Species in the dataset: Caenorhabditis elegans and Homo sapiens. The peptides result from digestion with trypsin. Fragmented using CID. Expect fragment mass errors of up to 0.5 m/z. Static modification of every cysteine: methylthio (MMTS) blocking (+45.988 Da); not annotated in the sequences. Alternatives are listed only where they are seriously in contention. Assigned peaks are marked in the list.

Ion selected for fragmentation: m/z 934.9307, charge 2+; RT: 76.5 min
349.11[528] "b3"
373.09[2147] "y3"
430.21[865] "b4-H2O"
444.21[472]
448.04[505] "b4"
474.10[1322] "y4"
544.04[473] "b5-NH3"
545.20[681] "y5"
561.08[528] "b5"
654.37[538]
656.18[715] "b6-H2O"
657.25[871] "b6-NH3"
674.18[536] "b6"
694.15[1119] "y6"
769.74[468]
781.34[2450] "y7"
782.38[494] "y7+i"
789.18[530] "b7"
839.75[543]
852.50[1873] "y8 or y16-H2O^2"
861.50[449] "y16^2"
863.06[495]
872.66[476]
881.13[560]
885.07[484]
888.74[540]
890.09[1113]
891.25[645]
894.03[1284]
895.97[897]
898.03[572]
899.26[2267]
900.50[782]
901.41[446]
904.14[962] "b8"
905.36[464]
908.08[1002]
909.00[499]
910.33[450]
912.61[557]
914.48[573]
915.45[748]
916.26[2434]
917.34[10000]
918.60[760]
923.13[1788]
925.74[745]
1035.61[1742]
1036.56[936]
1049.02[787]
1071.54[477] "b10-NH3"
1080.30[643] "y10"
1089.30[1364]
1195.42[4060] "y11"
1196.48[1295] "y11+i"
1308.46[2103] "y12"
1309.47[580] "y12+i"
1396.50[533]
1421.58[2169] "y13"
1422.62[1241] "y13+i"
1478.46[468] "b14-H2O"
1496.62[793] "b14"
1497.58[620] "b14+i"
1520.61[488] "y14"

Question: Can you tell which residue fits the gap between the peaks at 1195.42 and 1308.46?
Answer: Between the peaks lies a gap of 113.04, matching leucine or isoleucine (L/I), for which the residue mass is 113.08.

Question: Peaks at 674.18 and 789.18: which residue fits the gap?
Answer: Delta = 115.00; match: aspartate (D) (residue mass 115.03).

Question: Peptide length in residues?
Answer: Residues: 17.

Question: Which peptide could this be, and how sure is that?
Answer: M(+15.99)NSVLIDDLASCATPTR
ID confidence: 99%